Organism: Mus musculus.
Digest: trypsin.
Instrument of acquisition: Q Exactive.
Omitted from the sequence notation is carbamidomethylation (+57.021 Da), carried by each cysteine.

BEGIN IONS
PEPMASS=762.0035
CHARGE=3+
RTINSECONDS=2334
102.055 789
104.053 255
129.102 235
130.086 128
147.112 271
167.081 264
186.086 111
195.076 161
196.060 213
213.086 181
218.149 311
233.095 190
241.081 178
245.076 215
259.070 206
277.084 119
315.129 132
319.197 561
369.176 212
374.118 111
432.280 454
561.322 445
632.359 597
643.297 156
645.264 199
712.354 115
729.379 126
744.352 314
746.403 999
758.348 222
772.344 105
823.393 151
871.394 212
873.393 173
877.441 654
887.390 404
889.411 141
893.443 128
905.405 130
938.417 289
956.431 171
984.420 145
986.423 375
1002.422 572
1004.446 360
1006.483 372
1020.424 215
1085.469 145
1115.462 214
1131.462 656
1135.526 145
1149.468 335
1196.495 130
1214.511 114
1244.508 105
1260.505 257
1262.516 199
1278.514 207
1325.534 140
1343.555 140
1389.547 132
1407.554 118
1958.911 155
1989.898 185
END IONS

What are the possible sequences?
EM(+15.99)TERLEDEEEMNAELTAK [99%]

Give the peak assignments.
a1 102.055
immonium M 104.053
y1-H2O 129.102
y1-NH3 130.086
y1 147.112
int(NA) 186.086
b2-CH4SO 213.086
y2 218.149
int(ED) 245.076
b2 277.084
int(NAE) 315.129
y3 319.197
int(EDE) 374.118
y4 432.280
y5 561.322
y6 632.359
b5-H2O 645.264
y7-NH3 729.379
y7 746.403
b6-H2O 758.348
y8 877.441
b7-H2O 887.390
y15++ 889.411
b7 905.405
b8-CH4SO 956.431
b8-H2O 1002.422
y9 1006.483
b8 1020.424
b9-CH4SO 1085.469
b9-H2O 1131.462
y10 1135.526
b9 1149.468
b10-CH4SO 1214.511
b10-H2O 1260.505
b10 1278.514
b11-CH4SO 1343.555
b11-H2O 1389.547
b11 1407.554
y17-H2O 1989.898

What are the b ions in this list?
b2, b7, b8, b9, b10 and b11.